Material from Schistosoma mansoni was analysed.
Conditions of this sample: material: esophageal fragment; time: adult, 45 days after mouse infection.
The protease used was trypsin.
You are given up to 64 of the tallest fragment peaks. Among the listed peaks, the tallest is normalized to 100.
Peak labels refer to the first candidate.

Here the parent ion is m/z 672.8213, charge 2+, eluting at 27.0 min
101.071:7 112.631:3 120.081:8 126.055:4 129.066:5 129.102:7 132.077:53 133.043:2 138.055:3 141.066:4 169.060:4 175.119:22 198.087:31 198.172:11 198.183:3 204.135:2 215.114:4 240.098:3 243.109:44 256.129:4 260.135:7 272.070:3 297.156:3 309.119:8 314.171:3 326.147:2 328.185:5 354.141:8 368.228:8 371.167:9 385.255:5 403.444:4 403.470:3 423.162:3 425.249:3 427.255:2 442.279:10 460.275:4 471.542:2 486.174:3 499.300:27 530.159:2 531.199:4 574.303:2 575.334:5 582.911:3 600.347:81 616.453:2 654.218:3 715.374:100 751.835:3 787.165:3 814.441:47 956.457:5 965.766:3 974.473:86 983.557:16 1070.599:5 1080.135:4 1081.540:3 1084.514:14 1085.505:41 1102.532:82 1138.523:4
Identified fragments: 175.119 = y1+ +R | 385.255 = y3+ +PI | 442.279 = y4+ +G | 499.300 = y5+ +G | 600.347 = y6+ +T | 715.374 = y7+ +D | 814.441 = y8+ +V | 974.473 = y9+ +C[+57.0215] | 1102.532 = y10+ +Q | 243.109 = b2+ +[+57.0215]-GQ | 371.167 = b3+ +Q | 531.199 = b4+ +C[+57.0215] | 368.228 = y3-NH3+ | 425.249 = y4-NH3+ | 956.457 = y9-H2O+ | 1084.514 = y10-H2O+ | 1085.505 = y10-NH3+ | 354.141 = b3-NH3+ | 215.114 = a2+ | 101.071 = imm Q | 133.043 = imm C(cam)
Proposed peptide: [+57.0215]-GQQC[+57.0215]VDTGGPIR - favoured, 70% or none of these - outside chance, 30%
Observed mass: 1343.628 Da